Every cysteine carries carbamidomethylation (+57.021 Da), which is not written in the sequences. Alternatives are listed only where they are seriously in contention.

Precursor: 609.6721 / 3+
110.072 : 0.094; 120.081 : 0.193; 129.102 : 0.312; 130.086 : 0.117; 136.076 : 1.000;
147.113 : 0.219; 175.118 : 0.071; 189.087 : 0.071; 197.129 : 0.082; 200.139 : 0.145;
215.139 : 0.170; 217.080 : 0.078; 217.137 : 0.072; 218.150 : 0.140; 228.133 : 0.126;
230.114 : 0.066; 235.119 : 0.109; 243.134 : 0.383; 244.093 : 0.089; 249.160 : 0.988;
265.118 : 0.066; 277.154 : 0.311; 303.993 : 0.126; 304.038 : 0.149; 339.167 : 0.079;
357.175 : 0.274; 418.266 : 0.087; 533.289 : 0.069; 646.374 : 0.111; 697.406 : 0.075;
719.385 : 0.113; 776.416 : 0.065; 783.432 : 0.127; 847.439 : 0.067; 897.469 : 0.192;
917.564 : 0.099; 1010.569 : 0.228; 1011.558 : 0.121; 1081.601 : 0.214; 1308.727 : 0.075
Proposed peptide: LYIENLAINHIDSLAK, 0.99
Modified residues: none
Mass error: +0.4 ppm
Explained intensity: 79%
Cleavages seen: 12 of 15
Observed mass: 1825.994 Da
Identified fragments: 136.08 immonium Y, 249.16 a2, 243.13 IE internal, 129.10 y1-H2O, 277.15 b2, 357.18 IEN internal, 1010.57 y9, 147.11 y1, 1081.60 y10, 897.47 y8, 215.14 IE-CO internal, 200.14 y2-H2O, 218.15 y2, 783.43 y7, 228.13 NL internal, 130.09 y1-NH3, 719.39 y13++, 646.37 y6, 110.07 immonium H, 244.09 EN internal, 418.27 y4, 339.17 IEN-H2O internal, 1308.73 y12, 533.29 y5

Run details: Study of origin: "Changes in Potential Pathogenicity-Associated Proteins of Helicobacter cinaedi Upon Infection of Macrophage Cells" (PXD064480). Sample source (organism): Helicobacter cinaedi CCUG 18818 = ATCC BAA-847. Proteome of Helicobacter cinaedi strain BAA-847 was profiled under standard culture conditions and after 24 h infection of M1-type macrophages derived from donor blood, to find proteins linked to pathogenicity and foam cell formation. The sample: strain: ATCC BAA-847. Digestion: trypsin. MS instrument: Q Exactive HF.